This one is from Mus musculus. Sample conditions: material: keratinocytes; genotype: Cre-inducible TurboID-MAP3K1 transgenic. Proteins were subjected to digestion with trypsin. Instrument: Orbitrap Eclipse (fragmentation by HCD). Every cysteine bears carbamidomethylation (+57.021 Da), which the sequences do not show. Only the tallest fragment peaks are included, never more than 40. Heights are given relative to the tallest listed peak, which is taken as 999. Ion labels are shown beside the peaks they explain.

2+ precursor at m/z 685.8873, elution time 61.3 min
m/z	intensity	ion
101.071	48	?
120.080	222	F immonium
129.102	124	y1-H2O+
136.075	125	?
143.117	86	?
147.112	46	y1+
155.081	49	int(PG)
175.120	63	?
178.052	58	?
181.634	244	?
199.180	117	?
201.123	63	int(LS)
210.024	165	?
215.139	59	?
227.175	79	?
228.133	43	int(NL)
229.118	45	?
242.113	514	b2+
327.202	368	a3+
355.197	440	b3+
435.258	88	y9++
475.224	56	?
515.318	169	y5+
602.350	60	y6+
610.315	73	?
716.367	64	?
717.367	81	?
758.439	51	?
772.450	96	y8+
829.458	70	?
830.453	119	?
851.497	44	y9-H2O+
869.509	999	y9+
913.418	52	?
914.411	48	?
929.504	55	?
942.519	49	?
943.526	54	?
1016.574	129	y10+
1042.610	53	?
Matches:
* [Formyl]-VNLFPGLSPSALK, 85%
Chemical formula: C64H103N15O18
Cleavages seen: 7 of 12
Source protein: 182 kDa tankyrase-1-binding protein (Tnks1bp1, P58871)